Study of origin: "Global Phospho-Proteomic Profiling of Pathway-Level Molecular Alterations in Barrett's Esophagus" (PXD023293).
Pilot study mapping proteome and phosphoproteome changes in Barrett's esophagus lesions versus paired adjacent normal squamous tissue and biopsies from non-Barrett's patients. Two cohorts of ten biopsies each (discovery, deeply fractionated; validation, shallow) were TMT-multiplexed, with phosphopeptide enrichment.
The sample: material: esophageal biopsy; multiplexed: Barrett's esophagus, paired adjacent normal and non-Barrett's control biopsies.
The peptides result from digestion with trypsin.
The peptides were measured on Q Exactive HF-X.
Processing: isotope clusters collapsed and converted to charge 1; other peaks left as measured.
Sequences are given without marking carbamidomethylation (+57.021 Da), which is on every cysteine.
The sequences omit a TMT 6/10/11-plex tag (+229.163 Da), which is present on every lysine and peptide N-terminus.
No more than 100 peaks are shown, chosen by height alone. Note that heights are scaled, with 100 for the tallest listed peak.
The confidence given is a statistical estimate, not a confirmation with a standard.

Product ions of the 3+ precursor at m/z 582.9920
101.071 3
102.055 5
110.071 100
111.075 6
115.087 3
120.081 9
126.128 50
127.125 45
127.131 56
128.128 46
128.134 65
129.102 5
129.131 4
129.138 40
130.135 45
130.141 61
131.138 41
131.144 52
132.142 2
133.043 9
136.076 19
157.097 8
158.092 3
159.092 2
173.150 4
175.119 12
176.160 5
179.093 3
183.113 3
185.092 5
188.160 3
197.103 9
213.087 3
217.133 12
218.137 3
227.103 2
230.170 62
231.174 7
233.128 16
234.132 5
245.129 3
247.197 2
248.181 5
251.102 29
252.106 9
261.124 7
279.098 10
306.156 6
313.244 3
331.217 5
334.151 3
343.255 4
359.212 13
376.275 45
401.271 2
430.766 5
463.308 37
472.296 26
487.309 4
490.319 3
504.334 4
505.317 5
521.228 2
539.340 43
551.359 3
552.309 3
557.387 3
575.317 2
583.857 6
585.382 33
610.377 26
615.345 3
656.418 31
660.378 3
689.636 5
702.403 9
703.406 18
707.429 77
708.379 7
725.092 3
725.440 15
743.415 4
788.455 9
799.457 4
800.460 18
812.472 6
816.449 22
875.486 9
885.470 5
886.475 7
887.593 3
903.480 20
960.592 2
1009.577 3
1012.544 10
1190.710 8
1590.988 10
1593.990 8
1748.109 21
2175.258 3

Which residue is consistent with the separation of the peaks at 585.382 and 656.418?
Observed difference: 71.036. Matching residue: alanine (A). Residue mass: 71.037.

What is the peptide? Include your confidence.
* ELLACSHPFSK: 0.99

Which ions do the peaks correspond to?
110.071 (immonium H); 707.429 (y4); 128.134 (reporter); 230.170 (tag ion); 130.141 (reporter); 127.131 (reporter); 131.144 (reporter); 126.128 (reporter); 128.128 (reporter); 130.135 (reporter); 376.275 (y1); 127.125 (reporter); 131.138 (reporter); 129.138 (reporter); 463.308 (y2); 585.382 (b3); 656.418 (b4); 610.377 (y3); 472.296 (b2); 816.449 (b5); 903.480 (b6); 359.212 (b1); 217.133 (internal PF-CO); 133.043 (immonium C(cam)); 788.455 (a5); 120.081 (immonium F); 875.486 (a6); 231.174 (tag ion+i); 111.075 (immonium H+i); 102.055 (immonium E); 885.470 (b6-H2O); 331.217 (a1); 129.131 (reporter); 245.129 (internal PF); 557.387 (a3); 218.137 (internal PF-CO+i); 132.142 (reporter+i)